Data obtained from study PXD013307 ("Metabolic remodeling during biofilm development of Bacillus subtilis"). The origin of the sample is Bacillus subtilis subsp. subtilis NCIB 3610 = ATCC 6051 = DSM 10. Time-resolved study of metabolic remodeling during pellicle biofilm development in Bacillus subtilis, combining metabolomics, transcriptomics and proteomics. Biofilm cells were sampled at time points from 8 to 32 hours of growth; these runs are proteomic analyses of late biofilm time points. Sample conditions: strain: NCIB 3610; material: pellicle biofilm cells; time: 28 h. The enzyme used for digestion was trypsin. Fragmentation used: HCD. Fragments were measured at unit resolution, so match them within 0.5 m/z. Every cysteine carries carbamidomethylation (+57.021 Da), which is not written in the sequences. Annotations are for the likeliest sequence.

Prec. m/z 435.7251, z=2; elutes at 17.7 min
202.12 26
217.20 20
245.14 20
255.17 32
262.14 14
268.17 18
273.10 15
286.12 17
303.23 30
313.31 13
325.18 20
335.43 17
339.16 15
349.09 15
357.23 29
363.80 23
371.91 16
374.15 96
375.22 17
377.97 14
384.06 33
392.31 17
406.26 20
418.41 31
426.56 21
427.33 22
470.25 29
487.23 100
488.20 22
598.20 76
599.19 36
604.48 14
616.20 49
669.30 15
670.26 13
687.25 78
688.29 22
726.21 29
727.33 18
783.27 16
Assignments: 303.23 y(2), 374.15 y(3), 487.23 y(4), 598.20 y(5), 669.30 y(6), 335.43 y(6)^2, 726.21 y(7), 363.80 y(7)^2, 783.27 y(8), 392.31 y(8)^2, 202.12 b(3), 273.10 b(4), 384.06 b(5), 286.12 y(2)-NH3, 470.25 y(4)-NH3, 426.56 parent-H2O^2, 375.22 y(3) isotope, 488.20 y(4) isotope, 599.19 y(5) isotope
Peptide: SGGAE(-18.01)LAQR
Est. probability: 0.85
Runners-up: none of these 0.15
Chemical formula: C35H59N13O13 | Precursor error: +0.1 ppm | Bond coverage: 7 of 8 | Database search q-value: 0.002 | Source protein: Vegetative protein 296 (sufC, P80866) | Residues: 229-237 | Stretches of unproven order: Q8-R9